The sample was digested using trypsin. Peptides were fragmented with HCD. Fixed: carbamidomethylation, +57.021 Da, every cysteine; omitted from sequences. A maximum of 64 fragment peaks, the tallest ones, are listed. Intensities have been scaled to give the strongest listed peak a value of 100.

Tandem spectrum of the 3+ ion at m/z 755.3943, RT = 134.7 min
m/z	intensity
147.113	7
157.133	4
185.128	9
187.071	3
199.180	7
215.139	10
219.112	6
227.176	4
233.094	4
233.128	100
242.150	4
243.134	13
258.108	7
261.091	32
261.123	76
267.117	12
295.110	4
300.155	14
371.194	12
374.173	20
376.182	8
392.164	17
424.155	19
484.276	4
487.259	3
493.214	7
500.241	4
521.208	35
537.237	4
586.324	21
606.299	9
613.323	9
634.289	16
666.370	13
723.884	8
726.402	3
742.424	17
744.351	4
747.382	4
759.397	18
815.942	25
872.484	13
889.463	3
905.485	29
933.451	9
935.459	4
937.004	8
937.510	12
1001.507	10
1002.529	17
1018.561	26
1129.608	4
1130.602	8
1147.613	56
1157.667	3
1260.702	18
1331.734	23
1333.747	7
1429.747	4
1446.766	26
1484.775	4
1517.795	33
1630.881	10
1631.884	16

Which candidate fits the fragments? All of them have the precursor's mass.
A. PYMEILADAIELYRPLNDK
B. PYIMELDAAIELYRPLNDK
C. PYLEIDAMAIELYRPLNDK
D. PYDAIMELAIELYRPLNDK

The answer is A. Matched b and y ions by option: 25 for A, 19 for B, 13 for C and 13 for D.

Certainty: secure
Ions assigned:
y1 147.11
int(LA-CO) 157.13
int(LA) 185.13
int(AD) 187.07
int(IL-CO) 199.18
int(EI-CO) 215.14
int(IL) 227.18
int(ME-CO) 233.09
a2 233.13
int(EI) 243.13
int(ADA) 258.11
int(ME) 261.09
b2 261.12
int(YM-CO) 267.12
int(YM) 295.11
int(LAD) 300.16
int(LADA) 371.19
int(MEI) 374.17
y3 376.18
b3 392.16
int(YME) 424.16
int(MEIL) 487.26
a4 493.21
b4 521.21
int(YMEI) 537.24
y5 586.32
a5 606.30
b5 634.29
y11(2+) 666.37
y12(2+) 723.88
y6 742.42
b6 747.38
y13(2+) 759.40
y14(2+) 815.94
y15(2+) 872.48
y7 905.49
b8 933.45
y16(2+) 937.00
y16(2+) iso1 937.51
y17(2+) 1002.53
y8 1018.56
y9-H2O 1129.61
y9-NH3 1130.60
y9 1147.61
y10 1260.70
y11 1331.73
y12-NH3 1429.75
y12 1446.77
y13 1517.80
y14 1630.88
y14 iso1 1631.88